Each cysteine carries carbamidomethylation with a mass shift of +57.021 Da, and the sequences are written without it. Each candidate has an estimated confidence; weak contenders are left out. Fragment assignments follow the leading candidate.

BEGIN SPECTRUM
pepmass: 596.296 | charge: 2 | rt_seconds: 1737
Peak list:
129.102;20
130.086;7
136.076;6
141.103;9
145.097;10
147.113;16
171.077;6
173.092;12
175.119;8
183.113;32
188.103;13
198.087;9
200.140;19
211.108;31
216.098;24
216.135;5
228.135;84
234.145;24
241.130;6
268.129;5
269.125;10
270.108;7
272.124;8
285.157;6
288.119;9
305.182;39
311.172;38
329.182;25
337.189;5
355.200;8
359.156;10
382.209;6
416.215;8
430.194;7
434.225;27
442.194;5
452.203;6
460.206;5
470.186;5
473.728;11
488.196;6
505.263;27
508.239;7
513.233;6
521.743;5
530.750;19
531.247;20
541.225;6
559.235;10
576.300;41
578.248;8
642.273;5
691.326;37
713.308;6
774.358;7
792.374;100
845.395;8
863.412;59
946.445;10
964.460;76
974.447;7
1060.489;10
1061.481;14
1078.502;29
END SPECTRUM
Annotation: y1-H2O = 129.102; y1-NH3 = 130.086; internal-TA-CO = 145.097; y1 = 147.113; internal-TA = 173.092; internal-NT-CO = 188.103; internal-NT-H2O = 198.087; a2 = 200.140; b2-NH3 = 211.108; internal-NT = 216.098; y2-H2O = 216.135; b2 = 228.135; y2 = 234.145; internal-ATD-H2O = 270.108; internal-AAE = 272.124; internal-ATD = 288.119; y3 = 305.182; b3-H2O = 311.172; b3 = 329.182; internal-ATDA = 359.156; b4-H2O = 382.209; y4-H2O = 416.215; y4 = 434.225; y10-H2O²⁺ = 473.728; y5 = 505.263; y11-H2O²⁺ = 530.750; y11-NH3²⁺ = 531.247; y6 = 576.300; y7 = 691.326; y8-H2O = 774.358; y8 = 792.374; y9-H2O = 845.395; y9 = 863.412; y10-H2O = 946.445; y10 = 964.460; y11-H2O = 1060.489; y11-NH3 = 1061.481; y11 = 1078.502
Peptide: INTATDAAEASK
P(correct): 0.99
Mods: none
Formula: C48H82N14O21
Share of listed intensity explained: 83%
Bonds covered: 11 of 11
Species: Bombyx mori

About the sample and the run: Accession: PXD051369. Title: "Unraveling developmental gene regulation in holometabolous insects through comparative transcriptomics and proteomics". The sample was sourced from Bombyx mori. The sample: material: whole animal; time: egg, freshly laid (white); stage: egg. The sample was digested using trypsin. Mass spectrometer: Orbitrap Exploris 480. Fragmentation method: HCD.